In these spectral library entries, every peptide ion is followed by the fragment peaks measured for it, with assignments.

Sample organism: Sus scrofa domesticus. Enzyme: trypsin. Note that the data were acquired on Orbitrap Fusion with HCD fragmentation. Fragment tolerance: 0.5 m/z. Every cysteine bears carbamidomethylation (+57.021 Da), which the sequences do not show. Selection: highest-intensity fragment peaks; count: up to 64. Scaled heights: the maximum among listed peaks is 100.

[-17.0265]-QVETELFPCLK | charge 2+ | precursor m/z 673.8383
  133.14 36.8
  136.09 14.8
  147.10 9.4
  153.08 12.8
  157.04 9.8
  177.32 10.7
  183.11 25.0
  184.22 9.8
  185.26 9.4
  186.22 10.6
  195.07 23.3
  204.22 19.2
  211.11 17.7
  213.09 39.9
  230.19 9.6
  231.13 30.3
  233.13 70.6
  239.24 11.8
  258.11 18.7
  260.12 17.9
  261.22 30.3
  263.25 13.0
  303.39 15.3
  311.95 10.3
  340.15 11.4
  342.11 19.7
  364.31 16.0
  371.29 11.3
  405.26 11.9
  406.38 10.5
  420.33 19.3 [y3]
  423.25 40.1 [b4-H2O]
  424.20 12.4 [b4-H2O 13C]
  435.38 20.7
  441.33 24.2 [b4]
  489.36 26.6
  490.39 13.7
  517.46 100.0 [y4]
  518.66 63.5
  519.49 12.7
  548.51 22.1
  549.80 9.8
  552.37 41.4 [b5-H2O]
  553.60 18.7
  554.68 11.3
  570.54 11.2 [b5]
  572.31 12.3
  580.23 11.5
  646.55 9.7
  647.59 17.2
  656.40 13.5
  663.65 32.8
  664.69 53.5
  665.67 25.4
  666.63 10.7
  776.65 66.9
  777.62 57.5 [y6]
  778.67 24.5 [y6 13C]
  855.97 9.7
  906.83 12.7
  939.74 23.4
  940.83 10.4
  1036.84 18.5
  1038.12 10.3
Confidence in the match: confident